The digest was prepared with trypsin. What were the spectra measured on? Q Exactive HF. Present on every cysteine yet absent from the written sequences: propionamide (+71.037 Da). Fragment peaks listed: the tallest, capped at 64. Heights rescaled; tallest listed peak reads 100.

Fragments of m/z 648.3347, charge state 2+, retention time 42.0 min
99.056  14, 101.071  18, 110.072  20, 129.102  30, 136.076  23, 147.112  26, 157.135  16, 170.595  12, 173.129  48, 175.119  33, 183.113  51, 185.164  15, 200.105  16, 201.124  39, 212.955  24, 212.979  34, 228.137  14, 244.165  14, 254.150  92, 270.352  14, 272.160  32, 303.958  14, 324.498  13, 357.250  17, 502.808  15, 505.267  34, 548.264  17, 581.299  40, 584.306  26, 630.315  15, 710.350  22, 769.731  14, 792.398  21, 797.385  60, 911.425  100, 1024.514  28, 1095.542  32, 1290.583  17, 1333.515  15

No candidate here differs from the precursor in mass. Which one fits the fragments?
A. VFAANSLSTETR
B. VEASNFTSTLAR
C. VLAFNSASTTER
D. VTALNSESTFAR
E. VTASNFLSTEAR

Answer: D (VTALNSESTFAR). Matching the b and y ions to the spectrum gives 1 for A, 1 for B, 1 for C, 10 for D and 6 for E.

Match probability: 99%
Assigned peaks: a2 at 173.129, y1 at 175.119, b2-H2O at 183.113, b2 at 201.124, a3 at 244.165, b3-H2O at 254.150, b3 at 272.160, y10^2+ at 548.264, y5 at 581.299, y6 at 710.350, y7 at 797.385, y8 at 911.425, y9 at 1024.514, y10 at 1095.542